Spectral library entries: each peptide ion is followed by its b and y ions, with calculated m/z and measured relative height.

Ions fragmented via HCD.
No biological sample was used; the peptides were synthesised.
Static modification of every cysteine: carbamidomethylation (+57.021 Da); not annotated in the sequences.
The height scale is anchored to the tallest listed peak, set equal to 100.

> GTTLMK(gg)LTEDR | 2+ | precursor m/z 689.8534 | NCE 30
159.08 5% <b2>
175.12 18% <y1>
260.12 11% <b3>
290.15 20% <y2>
373.21 14% <b4>
419.19 18% <y3>
438.23 7% <y6^2>
503.75 27% <y7^2>
504.25 12% <b5>
520.24 49% <y4>
560.29 19% <y8^2>
610.82 13% <y9^2>
633.32 81% <y5>
661.34 7% <y10^2>
746.39 9% <b6>
859.47 5% <b7>
875.46 84% <y6>
960.52 2% <b8>
1006.50 100% <y7>
1089.56 1% <b9>
1119.58 28% <y8>
1220.63 10% <y9>

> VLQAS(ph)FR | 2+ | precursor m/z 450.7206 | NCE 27
175.12 41% <y1>
213.16 100% <b2>
322.19 36% <y2>
341.22 15% <b3>
344.64 26% <y5^2>
489.19 22% <y3>
560.22 34% <y4>
688.28 34% <y5>
801.37 37% <y6>

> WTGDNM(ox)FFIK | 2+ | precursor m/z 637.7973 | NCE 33
147.11 70% <y1>
260.20 41% <y2>
288.13 35% <b2>
345.16 2% <b3>
407.27 39% <y3>
408.21 2% <y6^2>
460.18 3% <b4>
544.76 4% <y9^2>
554.33 31% <y4>
701.37 10% <y5>
721.26 2% <b6>
815.41 25% <y6>
868.33 3% <b7>
930.44 15% <y7>
987.46 100% <y8>
1088.51 61% <y9>

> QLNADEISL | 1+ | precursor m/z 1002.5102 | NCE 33
219.13 15% <y2>
242.15 100% <b2>
332.22 6% <y3>
356.19 70% <b3>
427.23 27% <b4>
542.26 39% <b5>
671.30 67% <b6>
784.38 15% <b7>
871.42 6% <b8>

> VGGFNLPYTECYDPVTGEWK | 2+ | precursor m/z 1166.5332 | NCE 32
147.11 2% <y1>
157.10 2% <b2>
214.12 6% <b3>
333.19 23% <y2>
361.19 3% <b4>
462.23 2% <y3>
475.23 12% <b5>
519.26 11% <y4>
588.31 22% <b6>
620.30 21% <y5>
685.37 2% <b7>
719.37 3% <y6>
816.43 100% <y7>
848.43 2% <b8>
872.88 14% <y14^2>
931.45 14% <y8>
949.48 1% <b9>
1094.52 7% <y9>
1238.55 1% <b11>
1254.55 15% <y10>
1383.59 9% <y11>
1484.64 15% <y12>
1647.70 7% <y13>
1744.75 81% <y14>
1857.84 4% <y15>
1971.88 2% <y16>

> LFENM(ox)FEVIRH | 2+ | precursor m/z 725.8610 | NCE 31
156.08 100% <y1>
261.16 49% <b2>
312.18 55% <y2>
390.20 11% <b3>
425.26 34% <y3>
474.24 3% <y7^2>
504.25 6% <b4>
524.33 40% <y4>
531.26 21% <y8^2>
595.78 20% <y9^2>
651.28 10% <b5>
653.37 42% <y5>
669.32 34% <y10^2>
800.44 57% <y6>
947.48 16% <y7>
1061.52 36% <y8>
1190.56 30% <y9>
1295.65 10% <b10>